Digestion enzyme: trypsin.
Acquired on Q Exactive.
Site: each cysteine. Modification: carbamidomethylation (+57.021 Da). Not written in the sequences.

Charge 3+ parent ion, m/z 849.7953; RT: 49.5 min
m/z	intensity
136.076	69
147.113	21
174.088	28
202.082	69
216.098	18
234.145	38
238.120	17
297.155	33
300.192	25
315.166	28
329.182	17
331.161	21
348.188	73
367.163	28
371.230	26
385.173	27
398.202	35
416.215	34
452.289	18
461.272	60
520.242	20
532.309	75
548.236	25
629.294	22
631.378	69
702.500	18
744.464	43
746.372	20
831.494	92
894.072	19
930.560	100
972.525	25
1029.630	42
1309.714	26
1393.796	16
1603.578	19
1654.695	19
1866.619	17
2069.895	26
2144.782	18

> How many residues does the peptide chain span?
The peptide has 24 residues.

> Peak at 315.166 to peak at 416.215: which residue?
The gap equals 101.049 and corresponds to threonine (T), which has a residue mass of 101.048.

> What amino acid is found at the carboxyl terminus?
That is lysine (K).

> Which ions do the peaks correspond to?
- y1 +K, 147.113
- y2 +S, 234.145
- y3 +N, 348.188
- y4 +L, 461.272
- y5 +A, 532.309
- y6 +V, 631.378
- y7 +I, 744.464
- y8 +S, 831.494
- y9 +V, 930.560
- y10 +V, 1029.630
- b2 +NS, 202.082
- b3 +I, 315.166
- b4 +T, 416.215
- y3-NH3, 331.161
- b3-H2O, 297.155
- b4-H2O, 398.202
- a2, 174.088
- int TN, 216.098
- int VSI, 300.192
- int LTN, 329.182
- int SIVA, 371.230
- int PGTE, 385.173
- int PGTEY, 548.236
- immonium Y, 136.076

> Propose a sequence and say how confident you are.
1. NSITLTNLNPGTEYVVSIVALNSK, probability 99%

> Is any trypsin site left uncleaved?
None were missed.